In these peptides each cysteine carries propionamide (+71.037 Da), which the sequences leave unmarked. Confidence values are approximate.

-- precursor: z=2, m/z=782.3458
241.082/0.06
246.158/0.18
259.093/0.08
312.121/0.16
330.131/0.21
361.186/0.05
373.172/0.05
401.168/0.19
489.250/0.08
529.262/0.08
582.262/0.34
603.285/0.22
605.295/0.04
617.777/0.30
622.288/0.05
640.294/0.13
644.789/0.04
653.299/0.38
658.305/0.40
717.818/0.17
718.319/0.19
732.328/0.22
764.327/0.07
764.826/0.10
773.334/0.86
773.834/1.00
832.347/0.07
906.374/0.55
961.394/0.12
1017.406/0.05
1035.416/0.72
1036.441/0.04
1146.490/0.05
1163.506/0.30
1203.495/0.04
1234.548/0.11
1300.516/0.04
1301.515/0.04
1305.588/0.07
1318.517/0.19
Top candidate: EEAAKECENQDAR
Assignment confidence: near certain
Modified residues: only the fixed ones
Elemental formula: C60H98N20O27S
Calculated monoisotopic mass: 1562.6631 Da
Precursor error: +8.9 ppm
Share of listed intensity explained: 95%
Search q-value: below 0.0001
Precursor neutral mass: 1562.677 Da
Specificity: one end was not made by the enzyme
Peak identities:
ion	m/z
b2-H2O	241.08
y2	246.16
b2	259.09
b3-H2O	312.12
b3	330.13
y3	361.19
a4	373.17
b4	401.17
b5	529.26
y9^2+	582.26
y5	603.29
y10^2+	617.78
b6-H2O	640.29
y11-NH3^2+	644.79
y11^2+	653.30
b6	658.31
y12^2+	717.82
y12^2+ 13C	718.32
y6	732.33
prec-H2O^2+	773.33
prec-NH3^2+	773.83
b7	832.35
y7	906.37
b8	961.39
y8-H2O	1017.41
y8	1035.42
y9-NH3	1146.49
y9	1163.51
b10	1203.50
y10	1234.55
b11-H2O	1300.52
b11-H2O 13C	1301.52
y11	1305.59
b11	1318.52

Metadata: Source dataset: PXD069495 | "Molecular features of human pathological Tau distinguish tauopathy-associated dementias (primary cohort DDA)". The sample under study is from Homo sapiens. Sample conditions: material: cerebral cortex; clinical group: Alzheimer disease; extract: sarkosyl-insoluble fraction. The proteins had been digested by trypsin. Instrument: timsTOF Pro.